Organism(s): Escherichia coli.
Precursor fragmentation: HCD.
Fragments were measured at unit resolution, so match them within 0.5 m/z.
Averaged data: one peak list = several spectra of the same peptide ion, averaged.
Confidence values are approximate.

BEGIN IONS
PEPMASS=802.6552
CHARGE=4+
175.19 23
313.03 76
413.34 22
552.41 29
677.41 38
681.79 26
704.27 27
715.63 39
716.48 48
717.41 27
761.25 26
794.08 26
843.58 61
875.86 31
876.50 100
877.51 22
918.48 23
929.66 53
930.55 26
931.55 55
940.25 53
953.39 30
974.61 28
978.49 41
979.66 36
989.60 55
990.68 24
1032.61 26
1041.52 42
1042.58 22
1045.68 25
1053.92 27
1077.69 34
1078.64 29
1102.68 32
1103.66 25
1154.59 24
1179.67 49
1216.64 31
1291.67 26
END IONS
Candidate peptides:
1. KSLTEMADLLNLQSAAETHLAQYEDFIR, 90%
Monoisotopic mass: 3206.5918 Da | Source protein: Iron(3+)-hydroxamate-binding protein FhuD (fhuD, P07822) | Species: Escherichia coli | Order not fixed by the main ion series: K1-D8, S14-T18, A21-F26
Matched peaks: y_1 (175.19); b_4-NH3 (413.34); y_15++ (875.86); b_8 (876.50); b_8 isotope (877.51); y_16++ (940.25); b_26+++ (974.61); b_9 (989.60); b_9 isotope (990.68); y_8 (1041.52); y_8 isotope (1042.58); y_18++ (1053.92); b_10 (1102.68); b_10 isotope (1103.66); y_9 (1154.59); b_11 (1216.64); y_10 (1291.67)